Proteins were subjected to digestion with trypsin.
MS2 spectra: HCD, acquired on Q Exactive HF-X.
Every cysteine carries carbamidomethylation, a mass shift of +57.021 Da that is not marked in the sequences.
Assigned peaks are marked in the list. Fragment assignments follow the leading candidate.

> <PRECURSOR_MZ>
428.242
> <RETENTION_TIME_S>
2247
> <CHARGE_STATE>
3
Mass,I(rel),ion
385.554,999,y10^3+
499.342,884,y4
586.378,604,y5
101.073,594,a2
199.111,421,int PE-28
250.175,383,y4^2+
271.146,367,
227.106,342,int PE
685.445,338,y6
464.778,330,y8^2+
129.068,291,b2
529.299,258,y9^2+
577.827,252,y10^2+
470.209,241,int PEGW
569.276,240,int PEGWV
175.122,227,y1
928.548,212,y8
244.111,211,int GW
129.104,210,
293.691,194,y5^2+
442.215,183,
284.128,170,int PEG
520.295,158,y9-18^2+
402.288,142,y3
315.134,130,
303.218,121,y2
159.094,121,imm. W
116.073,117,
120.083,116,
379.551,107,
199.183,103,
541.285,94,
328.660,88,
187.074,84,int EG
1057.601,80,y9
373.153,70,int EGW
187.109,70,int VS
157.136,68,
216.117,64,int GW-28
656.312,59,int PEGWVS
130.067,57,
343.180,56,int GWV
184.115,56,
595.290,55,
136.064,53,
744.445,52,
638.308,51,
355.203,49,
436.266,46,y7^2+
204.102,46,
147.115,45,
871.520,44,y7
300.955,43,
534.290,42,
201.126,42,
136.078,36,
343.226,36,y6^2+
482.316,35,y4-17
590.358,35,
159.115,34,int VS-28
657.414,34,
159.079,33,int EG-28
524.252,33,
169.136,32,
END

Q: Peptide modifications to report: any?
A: No reportable modification.

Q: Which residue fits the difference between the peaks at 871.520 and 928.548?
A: The step is 57.028; glycine (G) has residue mass 57.021 and matches it.

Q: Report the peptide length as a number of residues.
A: It contains 12 residues.

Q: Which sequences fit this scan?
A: GAPEGWVSPVKR
Confidence: 0.99
Alternative assignments: none